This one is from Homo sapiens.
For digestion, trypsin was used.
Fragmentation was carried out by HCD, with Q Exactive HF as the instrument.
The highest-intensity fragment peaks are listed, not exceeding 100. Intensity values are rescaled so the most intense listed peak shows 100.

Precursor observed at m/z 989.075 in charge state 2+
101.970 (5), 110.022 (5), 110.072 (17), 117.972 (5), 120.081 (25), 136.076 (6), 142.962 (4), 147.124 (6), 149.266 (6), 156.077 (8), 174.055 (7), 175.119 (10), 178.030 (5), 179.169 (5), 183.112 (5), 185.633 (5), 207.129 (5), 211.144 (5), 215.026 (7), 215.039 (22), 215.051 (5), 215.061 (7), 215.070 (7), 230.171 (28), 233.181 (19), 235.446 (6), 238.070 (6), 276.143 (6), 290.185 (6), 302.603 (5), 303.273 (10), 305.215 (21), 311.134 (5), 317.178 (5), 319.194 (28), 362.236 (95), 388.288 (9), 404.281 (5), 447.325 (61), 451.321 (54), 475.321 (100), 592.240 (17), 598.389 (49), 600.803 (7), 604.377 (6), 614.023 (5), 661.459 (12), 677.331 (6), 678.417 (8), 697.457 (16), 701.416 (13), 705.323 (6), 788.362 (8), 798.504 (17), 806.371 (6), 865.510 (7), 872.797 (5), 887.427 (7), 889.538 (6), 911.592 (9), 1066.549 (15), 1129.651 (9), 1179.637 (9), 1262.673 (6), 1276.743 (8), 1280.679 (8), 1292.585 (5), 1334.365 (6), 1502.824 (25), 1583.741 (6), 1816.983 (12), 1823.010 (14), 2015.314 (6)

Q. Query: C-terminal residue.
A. Lysine, i.e. K.

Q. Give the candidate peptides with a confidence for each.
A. [TMTpro]-GIPEFW[Dioxidation]LTVFK[TMTpro] - high, 90%

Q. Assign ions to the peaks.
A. 475.321 [b2], 362.236 [b1], 447.325 [a2], 451.321 [y1], 598.389 [y2], 120.081 [imm. F], 1502.824 [y9], 305.215 [cleaved tag], 798.504 [y4], 592.240 [int. PEFW[Dioxidation]], 697.457 [y3], 1066.549 [b6], 701.416 [b4], 1129.651 [y6], 1179.637 [b7], 911.592 [y5], 1280.679 [b8], 806.371 [int. PEFW[Dioxidation]LT], 705.323 [int. PEFW[Dioxidation]L], 1262.673 [b8-H2O], 211.144 [int. IP]

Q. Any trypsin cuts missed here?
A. None.

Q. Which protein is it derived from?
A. Nucleosome assembly protein 1-like 1 (NAP1L1, P55209), residues 166 to 176.

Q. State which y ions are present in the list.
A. y1, y2, y3, y4, y5, y6 and y9.

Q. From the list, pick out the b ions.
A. b1, b2, b4, b6, b7 and b8.